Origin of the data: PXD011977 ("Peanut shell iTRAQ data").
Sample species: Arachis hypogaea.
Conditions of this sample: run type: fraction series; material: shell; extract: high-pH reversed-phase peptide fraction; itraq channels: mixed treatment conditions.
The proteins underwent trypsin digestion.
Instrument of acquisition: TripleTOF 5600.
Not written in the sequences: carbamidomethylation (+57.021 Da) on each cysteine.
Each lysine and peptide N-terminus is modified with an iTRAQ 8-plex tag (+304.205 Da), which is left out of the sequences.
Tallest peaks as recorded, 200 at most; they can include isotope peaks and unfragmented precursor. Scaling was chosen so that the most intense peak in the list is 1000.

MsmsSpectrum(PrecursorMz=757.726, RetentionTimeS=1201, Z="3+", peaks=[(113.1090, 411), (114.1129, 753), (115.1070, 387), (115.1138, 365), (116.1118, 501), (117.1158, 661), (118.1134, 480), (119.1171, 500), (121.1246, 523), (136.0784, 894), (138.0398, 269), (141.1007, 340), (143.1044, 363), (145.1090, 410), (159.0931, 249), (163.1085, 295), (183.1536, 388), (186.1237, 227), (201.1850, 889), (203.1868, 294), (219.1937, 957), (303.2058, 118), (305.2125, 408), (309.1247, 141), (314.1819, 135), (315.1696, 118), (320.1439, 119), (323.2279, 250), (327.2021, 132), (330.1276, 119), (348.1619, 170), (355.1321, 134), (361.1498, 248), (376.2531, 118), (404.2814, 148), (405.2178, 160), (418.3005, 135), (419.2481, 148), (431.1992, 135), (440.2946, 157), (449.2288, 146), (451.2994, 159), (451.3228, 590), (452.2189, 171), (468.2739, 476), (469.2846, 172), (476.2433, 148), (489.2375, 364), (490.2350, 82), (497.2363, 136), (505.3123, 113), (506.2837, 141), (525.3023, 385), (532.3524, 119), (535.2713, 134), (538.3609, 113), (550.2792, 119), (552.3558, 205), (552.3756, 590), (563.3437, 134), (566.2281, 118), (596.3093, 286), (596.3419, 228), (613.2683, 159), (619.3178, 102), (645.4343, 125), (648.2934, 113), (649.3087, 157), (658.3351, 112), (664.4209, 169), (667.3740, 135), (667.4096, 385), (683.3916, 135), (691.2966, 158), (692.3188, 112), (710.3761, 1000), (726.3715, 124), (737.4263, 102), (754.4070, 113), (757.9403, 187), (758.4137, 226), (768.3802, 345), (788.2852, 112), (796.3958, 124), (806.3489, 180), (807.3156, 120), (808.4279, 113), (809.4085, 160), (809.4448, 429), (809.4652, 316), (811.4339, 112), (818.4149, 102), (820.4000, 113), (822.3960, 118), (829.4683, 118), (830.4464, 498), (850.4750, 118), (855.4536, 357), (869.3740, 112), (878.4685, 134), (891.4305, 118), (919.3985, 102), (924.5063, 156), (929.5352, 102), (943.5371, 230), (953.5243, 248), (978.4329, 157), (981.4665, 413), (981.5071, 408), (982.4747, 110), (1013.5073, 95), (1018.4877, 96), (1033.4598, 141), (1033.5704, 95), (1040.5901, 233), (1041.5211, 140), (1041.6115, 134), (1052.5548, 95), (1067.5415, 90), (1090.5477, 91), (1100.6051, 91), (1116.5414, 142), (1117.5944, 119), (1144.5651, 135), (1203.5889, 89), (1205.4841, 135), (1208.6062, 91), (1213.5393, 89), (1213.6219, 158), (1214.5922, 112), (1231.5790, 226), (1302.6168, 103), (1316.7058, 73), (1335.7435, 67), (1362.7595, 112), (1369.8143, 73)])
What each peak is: 451.3228 [y1 +K]; 552.3756 [y2 +T]; 830.4464 [y4 +YD]; 943.5371 [y5 +I]; 1040.5901 [y6 +P]; 468.2739 [b1 +Y]; 525.3023 [b2 +G]; 596.3419 [b3 +A]; 710.3761 [b4 +N]; 809.4448 [b5 +V]; 981.5071 [b7 +DG]; 1144.5651 [b8 +Y]; 1231.5790 [b9 +S]; 1203.5889 [a9]; 489.2375 [int PIYD]; 136.0784 [Imm-Y]; 305.2125 [tag ion]; 113.1090 [reporter ion]; 114.1129 [reporter ion]; 115.1070 [reporter ion]; 115.1138 [reporter ion]; 116.1118 [reporter ion]; 117.1158 [reporter ion]; 118.1134 [reporter ion]; 119.1171 [reporter ion]
Likeliest peptide: YGANVDGYSPIYDTK
Conf.: high
Formula: C89[13C]14H155N23[15N]2O32; Monoisotopic mass: 2270.1680 Da; Bonds covered: 12 of 14; Organism: Arachis hypogaea; Precursor neutral mass: 2270.156 Da; Residues the ladder does not order: D6-G7, Y12-D13